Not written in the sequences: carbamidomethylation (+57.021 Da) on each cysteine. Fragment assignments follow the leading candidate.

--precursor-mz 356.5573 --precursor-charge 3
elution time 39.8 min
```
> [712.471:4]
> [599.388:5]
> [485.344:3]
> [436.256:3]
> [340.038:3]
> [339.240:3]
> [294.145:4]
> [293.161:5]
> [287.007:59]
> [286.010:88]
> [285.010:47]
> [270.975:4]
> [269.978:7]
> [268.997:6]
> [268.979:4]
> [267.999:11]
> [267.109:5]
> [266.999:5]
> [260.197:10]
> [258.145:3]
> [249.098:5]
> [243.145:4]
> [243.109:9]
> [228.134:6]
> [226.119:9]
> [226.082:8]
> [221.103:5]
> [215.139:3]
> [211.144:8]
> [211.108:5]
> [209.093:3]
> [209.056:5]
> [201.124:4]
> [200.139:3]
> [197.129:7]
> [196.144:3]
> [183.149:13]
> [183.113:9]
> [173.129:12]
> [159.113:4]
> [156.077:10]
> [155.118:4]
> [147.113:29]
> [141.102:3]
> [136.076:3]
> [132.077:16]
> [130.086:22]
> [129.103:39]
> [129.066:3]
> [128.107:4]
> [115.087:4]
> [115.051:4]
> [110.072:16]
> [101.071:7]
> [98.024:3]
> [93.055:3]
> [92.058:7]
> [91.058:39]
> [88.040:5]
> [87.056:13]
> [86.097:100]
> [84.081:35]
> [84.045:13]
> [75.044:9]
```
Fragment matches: 147.11 (y1) | 260.20 (y2) | 485.34 (y4) | 599.39 (y5) | 712.47 (y6) | 228.13 (b2) | 129.10 (y1-18) | 130.09 (y1-17) | 339.24 (y3-18) | 211.11 (b2-17) | 200.14 (a2) | 84.05 (Q-17 immonium) | 84.08 (K-17 immonium) | 86.10 (L/I immonium) | 87.06 (N immonium) | 101.07 (Q immonium)
Top hit: LNQINKPLK
Assignment confidence: 99%
PTMs: none
Formula: C48H86N14O13
Theoretical neutral mass: 1066.6499 Da
Bond coverage: 6 of 8
Observed mass: 1066.650 Da
Residues whose order the peaks leave open: L1-N2, K6-P7

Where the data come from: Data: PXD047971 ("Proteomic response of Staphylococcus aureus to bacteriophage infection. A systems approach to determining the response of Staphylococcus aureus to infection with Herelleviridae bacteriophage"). Species sampled: Staphylococcus aureus. The study asks how a phage-resistant clinical Staphylococcus aureus strain of sequence type 239 responds to infection with a Herelleviridae phage. Exponential cultures were either infected with phage vB_SauM-515A1 at MOI 10 or left uninfected for 30 min, in three biological replicates, and analysed by proteomics alongside transcriptomics. Conditions of this sample: strain: SA191REV (sequence type 239); material: cells; medium: LB. The protease here was trypsin. MS used: Q Exactive HF.